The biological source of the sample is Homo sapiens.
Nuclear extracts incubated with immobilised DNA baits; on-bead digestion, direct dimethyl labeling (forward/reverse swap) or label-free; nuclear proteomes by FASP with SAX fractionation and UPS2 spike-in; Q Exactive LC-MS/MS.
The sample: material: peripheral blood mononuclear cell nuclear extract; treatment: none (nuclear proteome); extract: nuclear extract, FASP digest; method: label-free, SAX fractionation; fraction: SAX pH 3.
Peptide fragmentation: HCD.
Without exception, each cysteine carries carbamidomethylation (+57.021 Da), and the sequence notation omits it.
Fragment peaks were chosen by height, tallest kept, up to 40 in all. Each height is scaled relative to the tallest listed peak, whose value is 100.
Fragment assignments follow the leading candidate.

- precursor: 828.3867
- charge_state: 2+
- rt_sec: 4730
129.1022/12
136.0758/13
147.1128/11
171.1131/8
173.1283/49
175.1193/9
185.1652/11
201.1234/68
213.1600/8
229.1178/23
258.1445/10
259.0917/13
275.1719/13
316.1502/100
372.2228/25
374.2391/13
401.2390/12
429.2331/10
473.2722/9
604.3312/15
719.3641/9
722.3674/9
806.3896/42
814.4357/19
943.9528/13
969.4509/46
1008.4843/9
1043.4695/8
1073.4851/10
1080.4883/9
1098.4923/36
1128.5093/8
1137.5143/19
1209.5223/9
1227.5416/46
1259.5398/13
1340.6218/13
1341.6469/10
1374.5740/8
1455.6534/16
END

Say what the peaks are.
129.1022 is y1-H2O, 136.0758 is immonium Y, 147.1128 is y1, 173.1283 is a2, 201.1234 is b2, 229.1178 is internal LD, 258.1445 is y2-NH3, 259.0917 is internal EE, 275.1719 is y2, 316.1502 is b3, 374.2391 is y3, 401.2390 is a4, 429.2331 is b4, 604.3312 is y5, 719.3641 is y6, 806.3896 is y7, 969.4509 is y8, 1080.4883 is y9-H2O, 1098.4923 is y9, 1209.5223 is y10-H2O, 1227.5416 is y10, 1340.6218 is y11, 1455.6534 is y12

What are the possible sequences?
SLDIEEYSDTEVQK
Confidence in the match: very strong, 99%
Competing matches: none found